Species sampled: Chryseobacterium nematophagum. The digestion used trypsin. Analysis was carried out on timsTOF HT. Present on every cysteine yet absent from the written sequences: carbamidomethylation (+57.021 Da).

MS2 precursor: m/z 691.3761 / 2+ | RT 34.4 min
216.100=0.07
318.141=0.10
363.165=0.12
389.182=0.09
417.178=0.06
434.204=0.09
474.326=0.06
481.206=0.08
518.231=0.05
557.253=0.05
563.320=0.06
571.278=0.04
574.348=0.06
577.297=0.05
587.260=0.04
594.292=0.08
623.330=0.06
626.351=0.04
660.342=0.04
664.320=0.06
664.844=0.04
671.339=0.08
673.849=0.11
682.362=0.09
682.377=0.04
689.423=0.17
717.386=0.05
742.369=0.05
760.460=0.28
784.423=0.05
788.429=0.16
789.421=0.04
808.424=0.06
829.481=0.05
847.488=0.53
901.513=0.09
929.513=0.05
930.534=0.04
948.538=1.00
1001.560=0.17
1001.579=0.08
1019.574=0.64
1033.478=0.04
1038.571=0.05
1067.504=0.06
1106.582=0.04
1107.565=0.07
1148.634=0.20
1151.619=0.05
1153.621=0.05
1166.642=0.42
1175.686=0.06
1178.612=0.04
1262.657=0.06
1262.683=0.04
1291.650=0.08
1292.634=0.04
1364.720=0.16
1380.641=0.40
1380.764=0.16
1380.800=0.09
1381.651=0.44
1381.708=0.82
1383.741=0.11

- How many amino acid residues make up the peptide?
  13 amino acid residues.

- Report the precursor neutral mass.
  1380.738 Da, found by subtracting 1.00728 from the m/z and multiplying the difference by 2.

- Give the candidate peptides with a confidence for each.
  TNFATSANTTLLK
Posterior probability: 99%
Competing matches: none in contention

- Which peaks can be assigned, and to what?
  948.538 -> y(9); 1019.574 -> y(10); 847.488 -> y(8); 1166.642 -> y(11); 760.460 -> y(7); 1148.634 -> y(11)-H2O; 689.423 -> y(6); 1001.560 -> y(10)-H2O; 363.165 -> b(3); 434.204 -> b(4); 682.362 -> p-H2O++; 216.100 -> b(2); 474.326 -> y(4); 417.178 -> b(4)-NH3; 829.481 -> y(8)-H2O; 518.231 -> b(5)-NH3; 1262.683 -> y(12)-H2O; 930.534 -> y(9)-H2O

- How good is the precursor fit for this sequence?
  +9.2 ppm, based on a calculated m/z of 691.3697.

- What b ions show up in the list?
  b2, b3 and b4.

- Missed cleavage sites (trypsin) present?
  No site was missed.